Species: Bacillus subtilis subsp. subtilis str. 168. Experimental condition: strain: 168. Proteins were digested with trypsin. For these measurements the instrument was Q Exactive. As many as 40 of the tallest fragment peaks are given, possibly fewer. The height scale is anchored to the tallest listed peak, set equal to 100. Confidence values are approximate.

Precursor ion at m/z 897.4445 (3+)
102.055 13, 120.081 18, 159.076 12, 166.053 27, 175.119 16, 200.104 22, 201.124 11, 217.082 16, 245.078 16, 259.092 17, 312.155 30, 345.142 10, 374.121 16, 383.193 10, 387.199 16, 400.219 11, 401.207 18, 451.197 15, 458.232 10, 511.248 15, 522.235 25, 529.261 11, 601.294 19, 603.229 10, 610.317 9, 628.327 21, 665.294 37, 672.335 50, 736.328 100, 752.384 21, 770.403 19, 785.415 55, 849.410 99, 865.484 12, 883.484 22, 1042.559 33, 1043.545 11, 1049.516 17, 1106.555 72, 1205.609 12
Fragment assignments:
y1 +R 175.119
b2 +ES 217.082
b4 +IA 401.207
b5 +Q 529.261
b6 +V 628.327
b8 +AA 770.403
b9 +I 883.484
y8-NH3++ 458.232
b3-H2O 312.155
b4-H2O 383.193
b5-H2O 511.248
b6-H2O 610.317
b8-H2O 752.384
b9-H2O 865.484
a1 102.055
DEE internal 374.121
SIAQ internal 400.219
Assignment: ESIAQVAAISATDEEVGSLIAEAMER
Match confidence: fairly high, 90%
Close rivals: nothing close
Chemical formula: C112H188N30O44S | Theoretical neutral mass: 2689.3116 Da | Error: +0.0 ppm | Cleavages seen: 7 of 25 | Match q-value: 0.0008 | Protein match: 60 kDa chaperonin (groEL, R9S5E1) | Protein's organism: Bacillus subtilis | Measured neutral mass: 2689.312 Da